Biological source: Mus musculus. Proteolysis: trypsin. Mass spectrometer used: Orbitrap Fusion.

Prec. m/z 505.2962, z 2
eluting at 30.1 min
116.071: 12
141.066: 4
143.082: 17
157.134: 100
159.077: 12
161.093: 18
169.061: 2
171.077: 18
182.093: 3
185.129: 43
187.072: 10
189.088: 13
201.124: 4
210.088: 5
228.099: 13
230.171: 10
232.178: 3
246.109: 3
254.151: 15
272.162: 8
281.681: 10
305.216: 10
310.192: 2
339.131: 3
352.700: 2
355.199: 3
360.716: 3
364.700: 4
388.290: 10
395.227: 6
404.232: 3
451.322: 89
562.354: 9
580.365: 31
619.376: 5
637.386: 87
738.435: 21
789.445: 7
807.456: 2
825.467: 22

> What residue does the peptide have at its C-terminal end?
Lysine, K.

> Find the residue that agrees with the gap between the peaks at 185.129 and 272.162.
The distance between the peaks is 87.033, which fits the residue mass of serine (S), 87.032.

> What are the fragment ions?
  451.322 y1 +K(tmtpro)
  580.365 y2 +E
  637.386 y3 +G
  738.435 y4 +T
  825.467 y5 +S
  185.129 b2 +AL
  272.162 b3 +S
  562.354 y2-H2O
  619.376 y3-H2O
  360.716 y4-H2O^2+
  807.456 y5-H2O
  404.232 y5-H2O^2+
  254.151 b3-H2O
  355.199 b4-H2O
  157.134 a2
  141.066 internal-TG-H2O
  159.077 internal-TG
  161.093 internal-ST-CO
  169.061 internal-GE-H2O
  171.077 internal-ST-H2O
  187.072 internal-GE
  189.088 internal-ST
  201.124 internal-LS
  228.099 internal-STG-H2O
  246.109 internal-STG
  305.216 cleaved tag

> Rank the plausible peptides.
1. ALSTGEK(tmtpro) (0.99)

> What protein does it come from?
Peptidyl-prolyl cis-trans isomerase A (Ppia, P17742), residues 38 to 44.

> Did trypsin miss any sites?
None present.

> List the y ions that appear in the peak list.
y1, y2, y3, y4 and y5.

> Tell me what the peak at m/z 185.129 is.
m/z 185.129 = b2; the first 2 residues (AL), charge 1+.